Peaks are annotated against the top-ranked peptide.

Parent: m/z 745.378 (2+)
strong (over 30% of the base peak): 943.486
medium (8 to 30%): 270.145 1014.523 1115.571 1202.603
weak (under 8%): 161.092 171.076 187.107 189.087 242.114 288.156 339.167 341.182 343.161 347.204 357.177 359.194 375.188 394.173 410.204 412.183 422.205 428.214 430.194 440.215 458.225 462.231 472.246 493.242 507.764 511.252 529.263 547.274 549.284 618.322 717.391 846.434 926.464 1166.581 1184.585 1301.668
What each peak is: y(3) at 347.20; y(4) at 462.23; y(6) at 618.32; y(7) at 717.39; y(8) at 846.43; y(9) at 943.49; y(9)^2 at 472.25; y(10) at 1014.52; y(10)^2 at 507.76; y(11) at 1115.57; y(12) at 1202.60; y(13) at 1301.67; b(2) at 189.09; b(3) at 288.16; b(4) at 375.19; b(6) at 547.27; y(9)-NH3 at 926.46; y(11)-H2O^2 at 549.28; y(12)-H2O at 1184.59; b(2)-H2O at 171.08; b(3)-H2O at 270.15; b(4)-H2O at 357.18; b(5)-H2O at 458.23; b(6)-H2O at 529.26; a(2) at 161.09; SV internal at 187.11; GVDA internal at 343.16; VSTA internal at 359.19
Plausible peptides: {"TSVSTAPEVGVDATR": "99%"}
Elemental formula: C61H104N18O25
Matched intensity: 87%
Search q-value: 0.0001
Taxon: Ferrimicrobium acidiphilum
Stretches of unproven order: T1-S2, G10-V11, A13-R15

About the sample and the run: The sample is from Ferrimicrobium acidiphilum DSM 19497. Sample conditions: run type: fraction series; strain: DSM 19497; material: cells; fraction: basic reverse phase fraction 04. Peptides were produced with trypsin as the protease. The mass spectrometer used was Orbitrap Fusion, with HCD as the fragmentation method.